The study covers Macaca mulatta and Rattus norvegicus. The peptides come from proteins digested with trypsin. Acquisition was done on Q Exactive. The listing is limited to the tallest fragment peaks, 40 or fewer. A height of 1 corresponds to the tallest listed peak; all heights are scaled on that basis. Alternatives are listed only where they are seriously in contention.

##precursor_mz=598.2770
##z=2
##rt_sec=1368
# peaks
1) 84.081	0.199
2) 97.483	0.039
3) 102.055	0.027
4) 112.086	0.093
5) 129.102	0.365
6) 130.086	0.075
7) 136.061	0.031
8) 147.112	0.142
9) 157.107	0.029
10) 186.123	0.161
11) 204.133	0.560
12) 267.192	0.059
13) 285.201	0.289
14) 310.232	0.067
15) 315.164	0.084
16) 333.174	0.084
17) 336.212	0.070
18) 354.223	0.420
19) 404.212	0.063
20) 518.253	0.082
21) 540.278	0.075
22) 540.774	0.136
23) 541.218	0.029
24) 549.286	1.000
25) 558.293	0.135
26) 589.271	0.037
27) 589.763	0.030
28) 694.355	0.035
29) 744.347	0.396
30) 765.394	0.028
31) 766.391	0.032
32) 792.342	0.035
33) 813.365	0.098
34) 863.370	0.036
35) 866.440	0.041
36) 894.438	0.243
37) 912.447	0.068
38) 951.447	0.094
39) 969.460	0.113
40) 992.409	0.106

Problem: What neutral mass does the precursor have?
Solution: (m/z − 1.00728) × 2 = 1194.539 Da.

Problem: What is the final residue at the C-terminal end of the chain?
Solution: Lysine, symbol K.

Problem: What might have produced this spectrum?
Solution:
1. RKS(ph)PENAEGK | 99%

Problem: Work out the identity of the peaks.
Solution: precursor-H3PO4²⁺ 549.286, y2 204.133, b3-H3PO4 354.223, y7 744.347, y1-H2O 129.102, b2 285.201, b8-H3PO4 894.438, K-NH3 immonium 84.081, y2-H2O 186.123, y1 147.112, b8 992.409, y8-H3PO4 813.365, R-NH3 immonium 112.086, y3 333.174, y3-H2O 315.164, y5 518.253, y1-NH3 130.086, y4 404.212, b2-H2O 267.192, precursor-H2O²⁺ 589.271, b7 863.370, b6-H3PO4 694.355, precursor-NH3²⁺ 589.763, int. PENAE 541.218, b7-H3PO4 765.394, E immonium 102.055

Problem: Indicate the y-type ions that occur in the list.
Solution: y1, y2, y3, y4, y5 and y7.